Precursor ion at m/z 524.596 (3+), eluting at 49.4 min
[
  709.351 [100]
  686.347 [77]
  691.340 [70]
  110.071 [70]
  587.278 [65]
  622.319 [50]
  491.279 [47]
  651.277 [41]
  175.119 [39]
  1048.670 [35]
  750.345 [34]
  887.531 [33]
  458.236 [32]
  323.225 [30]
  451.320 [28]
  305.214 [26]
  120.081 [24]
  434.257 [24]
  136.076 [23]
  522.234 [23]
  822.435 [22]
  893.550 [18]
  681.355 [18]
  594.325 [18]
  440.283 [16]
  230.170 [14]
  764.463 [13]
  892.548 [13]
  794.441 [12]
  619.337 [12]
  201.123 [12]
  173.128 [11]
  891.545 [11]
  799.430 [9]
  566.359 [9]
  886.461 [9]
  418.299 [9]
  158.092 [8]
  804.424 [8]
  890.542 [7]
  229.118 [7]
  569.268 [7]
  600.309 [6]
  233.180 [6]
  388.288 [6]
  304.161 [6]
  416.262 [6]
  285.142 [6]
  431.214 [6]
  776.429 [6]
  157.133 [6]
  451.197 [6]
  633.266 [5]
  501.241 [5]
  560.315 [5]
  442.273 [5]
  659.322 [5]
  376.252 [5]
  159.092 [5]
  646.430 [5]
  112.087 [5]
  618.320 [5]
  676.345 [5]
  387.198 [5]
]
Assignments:
  175.119 y1
  304.161 y2
  451.197 y3
  522.234 y4
  651.277 y5
  750.345 y6
  434.257 b1
  491.279 b2
  622.319 b3
  709.351 b4
  822.435 b5
  158.092 y1-NH3
  387.198 y3-CH4SO
  458.236 y4-CH4SO
  587.278 y5-CH4SO
  633.266 y5-H2O
  686.347 y6-CH4SO
  799.430 y7-CH4SO
  886.461 y8-CH4SO
  691.340 b4-H2O
  804.424 b5-H2O
  594.325 a3
  681.355 a4
  794.441 a5
  112.087 Imm-R-NH3
  305.214 cleaved tag
Best candidate: (+304.21)-EGMSIVEAM(+15.99)ER (0.99)
Mods: a TMTpro tag on the N-terminus and oxidation on M9; Intensity explained: 60%; Backbone bonds with an ion: 10 of 10; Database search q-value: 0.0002; Observed mass: 1570.766 Da; Stretches of unproven order: none

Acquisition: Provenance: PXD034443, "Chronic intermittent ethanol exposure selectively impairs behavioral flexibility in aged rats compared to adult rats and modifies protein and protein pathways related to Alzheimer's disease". Sample species: Rattus norvegicus. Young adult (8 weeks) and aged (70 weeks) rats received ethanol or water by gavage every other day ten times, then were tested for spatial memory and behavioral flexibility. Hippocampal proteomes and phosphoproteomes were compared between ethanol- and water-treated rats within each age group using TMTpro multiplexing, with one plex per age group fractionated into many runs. Experimental condition: material: hippocampus; time: young adult (8 weeks old at start); tmt mix: ethanol gavage and water gavage rats; fraction: 14. Protease for the digest: trypsin. Data were collected on Q Exactive HF.